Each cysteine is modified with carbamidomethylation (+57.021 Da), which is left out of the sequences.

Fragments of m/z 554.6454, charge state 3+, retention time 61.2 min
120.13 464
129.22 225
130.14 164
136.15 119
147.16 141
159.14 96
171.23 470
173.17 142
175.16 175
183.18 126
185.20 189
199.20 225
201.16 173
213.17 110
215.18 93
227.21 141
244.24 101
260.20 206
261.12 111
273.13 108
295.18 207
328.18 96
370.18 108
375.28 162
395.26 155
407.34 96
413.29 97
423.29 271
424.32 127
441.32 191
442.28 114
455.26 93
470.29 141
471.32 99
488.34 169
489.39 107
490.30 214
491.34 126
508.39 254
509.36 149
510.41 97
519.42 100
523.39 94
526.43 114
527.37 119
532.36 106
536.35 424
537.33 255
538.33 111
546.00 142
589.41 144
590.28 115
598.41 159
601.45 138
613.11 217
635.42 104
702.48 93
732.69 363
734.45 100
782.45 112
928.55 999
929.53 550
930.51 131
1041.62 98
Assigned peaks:
y1 +R: 175.16
y3 +LS: 375.28
y4 +D: 490.30
y5 +V: 589.41
y5²⁺: 295.18
y6 +L: 702.48
y8 +PE: 928.55
y9 +I: 1041.62
y13²⁺: 732.69
b2 +VV: 199.20
b7: 734.45
b12-H2O²⁺: 635.42
a2: 171.23
b8-H2O²⁺ or y7-H2O²⁺: 407.34
y8 iso1: 929.53
Best hit: VVGIDHIPELVDLSR [high]
Modifications: none | Calculated mass: 1660.9148 Da | Intensity explained: 35% | Bonds covered: 8 of 14 | Protein: Protein-L-isoaspartate(D-aspartate) O-methyltransferase (A0A913XTX1) | Position in protein: 170-184 | Protein's organism: Exaiptasia diaphana | Residues the ladder does not order: G3-H6, P8-E9, L13-S14

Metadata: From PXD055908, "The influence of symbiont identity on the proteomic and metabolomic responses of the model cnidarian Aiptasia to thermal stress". Biological source: Exaiptasia diaphana. Sample details: material: host tissue fraction (symbionts removed). Protease used: trypsin. The measurements used Orbitrap Fusion Lumos as the mass spectrometer and HCD for fragmentation. Fragment m/z values are accurate only to about 0.5.